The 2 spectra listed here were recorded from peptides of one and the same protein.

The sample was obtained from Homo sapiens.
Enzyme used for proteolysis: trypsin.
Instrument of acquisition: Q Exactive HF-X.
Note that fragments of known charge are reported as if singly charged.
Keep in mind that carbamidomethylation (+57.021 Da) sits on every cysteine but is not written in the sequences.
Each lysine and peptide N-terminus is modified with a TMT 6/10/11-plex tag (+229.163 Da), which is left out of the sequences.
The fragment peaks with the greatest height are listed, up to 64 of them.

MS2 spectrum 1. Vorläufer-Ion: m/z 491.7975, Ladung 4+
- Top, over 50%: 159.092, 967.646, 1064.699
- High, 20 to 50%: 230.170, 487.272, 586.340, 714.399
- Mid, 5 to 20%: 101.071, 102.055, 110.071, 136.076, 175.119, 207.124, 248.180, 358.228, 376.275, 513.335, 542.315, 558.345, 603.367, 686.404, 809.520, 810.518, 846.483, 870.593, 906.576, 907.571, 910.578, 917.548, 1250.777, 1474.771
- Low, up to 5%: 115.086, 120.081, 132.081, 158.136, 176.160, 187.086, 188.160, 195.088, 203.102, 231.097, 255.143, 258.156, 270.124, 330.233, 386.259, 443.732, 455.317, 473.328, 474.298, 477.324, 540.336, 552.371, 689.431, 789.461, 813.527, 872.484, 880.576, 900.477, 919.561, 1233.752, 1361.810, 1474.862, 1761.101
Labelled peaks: 1064.699 = y5; 967.646 = y4; 159.092 = immonium W; 487.272 = b2; 714.399 = b4; 586.340 = b3; 230.170 = intact tag; 376.275 = y1; 110.071 = immonium H; 513.335 = y2; 358.228 = b1; 870.593 = y3; 101.071 = immonium Q; 558.345 = a3; 686.404 = a4; 1250.777 = y6; 102.055 = immonium E; 900.477 = b5; 1233.752 = y6-NH3; 1361.810 = y7-NH3; 872.484 = a5; 455.317 = internal-PK; 552.371 = internal-PPK; 330.233 = a1; 689.431 = internal-PPKH
Rank 1: QEVQWPPKHK (confidence 99%)

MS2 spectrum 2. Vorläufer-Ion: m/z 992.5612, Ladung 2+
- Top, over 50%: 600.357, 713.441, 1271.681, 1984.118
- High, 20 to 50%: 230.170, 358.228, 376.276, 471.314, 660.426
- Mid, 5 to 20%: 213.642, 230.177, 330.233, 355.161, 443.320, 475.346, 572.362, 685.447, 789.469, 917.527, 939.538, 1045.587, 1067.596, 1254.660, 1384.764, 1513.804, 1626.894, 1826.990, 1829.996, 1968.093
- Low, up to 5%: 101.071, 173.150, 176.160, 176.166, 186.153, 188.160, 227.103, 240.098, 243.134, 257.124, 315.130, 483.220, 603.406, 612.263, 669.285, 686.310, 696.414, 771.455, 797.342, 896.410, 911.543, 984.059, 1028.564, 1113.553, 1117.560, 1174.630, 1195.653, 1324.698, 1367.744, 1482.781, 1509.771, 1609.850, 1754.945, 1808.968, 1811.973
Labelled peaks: 600.357 = b3; 1984.118 = p; 1271.681 = y9; 713.441 = b4; 358.228 = b1; 376.276 = y1; 230.170 = intact tag; 471.314 = b2; 660.426 = y4; 475.346 = y2; 330.233 = a1; 685.447 = a4; 1384.764 = y10; 572.362 = a3; 789.469 = y5; 939.538 = b6; 1045.587 = y7; 917.527 = y6; 1254.660 = y9-NH3; 1626.894 = y12; 1067.596 = b7; 443.320 = a2; 355.161 = internal-PEQ; 1513.804 = y11; 1509.771 = b11; 1195.653 = b8; 603.406 = y3; 1028.564 = y7-NH3; 483.220 = internal-PEQQ; 1174.630 = y8; 612.263 = internal-PEQQE; 1324.698 = b9; 911.543 = a6; 1367.744 = y10-NH3; 227.103 = internal-PE; 243.134 = internal-LE; 101.071 = immonium Q; 771.455 = y5-H2O; 696.414 = b4-NH3; 315.130 = internal-QEG; 669.285 = internal-PEQQEG; 257.124 = internal-QQ
Rank 1: QLELPEQQEGQVK (confidence 99%)

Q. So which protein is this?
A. Involucrin (IVL, P07476).

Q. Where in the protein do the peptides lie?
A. QLELPEQQEGQVK (469-481), QEVQWPPKHK (576-585).

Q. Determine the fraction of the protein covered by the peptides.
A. Out of 585 residues, 23; that is 4%.